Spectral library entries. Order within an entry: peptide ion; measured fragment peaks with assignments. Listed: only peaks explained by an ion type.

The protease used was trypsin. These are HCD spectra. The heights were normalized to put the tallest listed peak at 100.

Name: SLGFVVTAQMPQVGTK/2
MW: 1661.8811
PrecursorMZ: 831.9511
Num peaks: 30
101.071 13 immonium Q
120.081 62 immonium F
129.102 21 y1-H2O+
143.118 9 int. LG-CO
147.113 16 y1+
171.113 9 int. LG
173.129 38 a2+
177.102 13 int. GF-CO
201.124 39 b2+
205.097 11 int. GF
226.119 16 int. PQ
258.145 46 b3+
304.166 12 int. GFV
305.182 14 y3+
325.187 13 int. PQV
377.219 30 a4+
387.203 15 b4-H2O+
404.251 15 y4+
405.214 25 b4+
476.287 13 a5+
486.272 13 b5-H2O+
504.283 13 b5+
629.362 100 y6+
760.403 30 y7+
871.438 12 y8-NH3+
888.461 16 y8+
959.499 29 y9+
1060.547 57 y10+
1159.615 52 y11+
1258.685 20 y12+
ID confidence: very high